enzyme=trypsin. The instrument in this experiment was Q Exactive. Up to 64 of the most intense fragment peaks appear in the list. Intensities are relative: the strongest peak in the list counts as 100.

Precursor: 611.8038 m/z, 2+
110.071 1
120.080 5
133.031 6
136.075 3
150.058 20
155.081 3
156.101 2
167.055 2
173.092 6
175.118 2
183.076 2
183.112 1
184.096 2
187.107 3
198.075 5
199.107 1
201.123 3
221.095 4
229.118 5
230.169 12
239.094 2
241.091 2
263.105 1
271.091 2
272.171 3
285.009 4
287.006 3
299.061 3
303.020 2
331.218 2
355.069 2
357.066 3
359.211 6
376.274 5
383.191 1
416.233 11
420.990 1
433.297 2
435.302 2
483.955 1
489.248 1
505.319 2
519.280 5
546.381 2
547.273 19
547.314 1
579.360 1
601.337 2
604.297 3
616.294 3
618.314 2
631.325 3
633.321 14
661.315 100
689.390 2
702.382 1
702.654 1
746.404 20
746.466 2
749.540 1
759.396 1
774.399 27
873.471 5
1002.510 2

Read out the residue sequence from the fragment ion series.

Converting the precursor at m/z 611.8038 (2+) to neutral mass gives 1221.593 Da.

b ions in order from the N-terminus, measured from a proton (1.007):
b1 359.211: +358.204 = E with the terminal +229.16
b2 416.233: +57.022 = G
b3 547.273: +131.040 = M
b4 661.315: +114.042 = N
b5 774.399: +113.084 = L/I
b6 873.471: +99.072 = V
b7 1002.510: +129.039 = E
Last b ion to whole peptide (MH+, less water): 202.08 = possibly A + M, or T + T

What the steps support is [TMT6plex]-EGMNLVE(202.08 Da); they leave the rest open. Leu and Ile weigh the same, so both are written L.

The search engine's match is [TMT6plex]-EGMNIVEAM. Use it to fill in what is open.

AM weighs 202.078, for the gap of 202.08.
Calculated mass 1221.594 Da; observed 1221.593 Da.

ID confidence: confident, 99%
Assignments: 661.315 -> b4+; 774.399 -> b5+; 746.404 -> a5+; 150.058 -> y1+; 547.273 -> b3+; 633.321 -> a4+; 230.169 -> intact tag; 416.233 -> b2+; 359.211 -> b1+; 229.118 -> internal VE; 873.471 -> b6+; 519.280 -> a3+; 221.095 -> y2+; 201.123 -> internal VE-CO; 331.218 -> a1+; 1002.510 -> b7+